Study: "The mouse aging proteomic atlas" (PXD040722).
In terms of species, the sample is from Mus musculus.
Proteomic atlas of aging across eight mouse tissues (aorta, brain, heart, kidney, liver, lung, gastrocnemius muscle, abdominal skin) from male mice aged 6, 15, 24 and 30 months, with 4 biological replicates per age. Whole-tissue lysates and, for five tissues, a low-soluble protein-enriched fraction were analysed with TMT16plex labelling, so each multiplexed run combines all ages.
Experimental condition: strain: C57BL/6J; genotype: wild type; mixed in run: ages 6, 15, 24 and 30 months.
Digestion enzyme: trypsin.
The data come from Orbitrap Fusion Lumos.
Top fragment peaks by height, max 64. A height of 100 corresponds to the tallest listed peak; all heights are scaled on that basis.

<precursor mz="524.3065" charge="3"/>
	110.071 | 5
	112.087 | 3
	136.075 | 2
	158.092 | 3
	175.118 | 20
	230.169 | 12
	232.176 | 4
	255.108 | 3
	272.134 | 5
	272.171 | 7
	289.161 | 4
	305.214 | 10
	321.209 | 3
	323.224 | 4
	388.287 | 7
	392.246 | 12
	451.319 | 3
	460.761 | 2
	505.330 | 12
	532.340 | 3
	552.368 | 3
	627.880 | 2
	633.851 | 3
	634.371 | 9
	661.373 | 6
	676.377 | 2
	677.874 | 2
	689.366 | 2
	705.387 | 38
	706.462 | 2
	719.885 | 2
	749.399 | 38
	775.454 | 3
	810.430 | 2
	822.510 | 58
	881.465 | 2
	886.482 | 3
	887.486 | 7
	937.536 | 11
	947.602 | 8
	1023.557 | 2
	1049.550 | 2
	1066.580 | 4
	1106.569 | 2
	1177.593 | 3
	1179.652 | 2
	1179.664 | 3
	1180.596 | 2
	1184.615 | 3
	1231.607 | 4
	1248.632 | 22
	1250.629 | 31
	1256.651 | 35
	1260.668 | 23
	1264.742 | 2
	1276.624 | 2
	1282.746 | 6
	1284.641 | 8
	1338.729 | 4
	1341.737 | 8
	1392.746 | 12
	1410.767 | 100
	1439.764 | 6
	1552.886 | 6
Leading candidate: (tmtpro)-SLEDTK(tmtpro)NR
Est. probability: 99%
Other contenders: nothing close
Elemental formula: C54[13C]14H117N15[15N]4O22
Monoisotopic mass: 1569.8972 Da
Precursor error: +0.3 ppm
Explained intensity: 33%
Bonds covered: 6 of 7
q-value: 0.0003
Source protein: Keratin, type I cytoskeletal 9 (KRT9, P35527)
Precursor neutral mass: 1569.898 Da
Peak identities:
112.087  imm(R-NH3)
158.092  y1-NH3
175.118  y1
272.134  y2-NH3
289.161  y2
305.214  whole tag
392.246  b1
460.761  y5-NH3^2
505.330  b2
634.371  b3
749.399  b4
822.510  y4
937.536  y5
1049.550  y6-NH3
1066.580  y6
1179.664  y7
1264.742  b6-H2O
1282.746  b6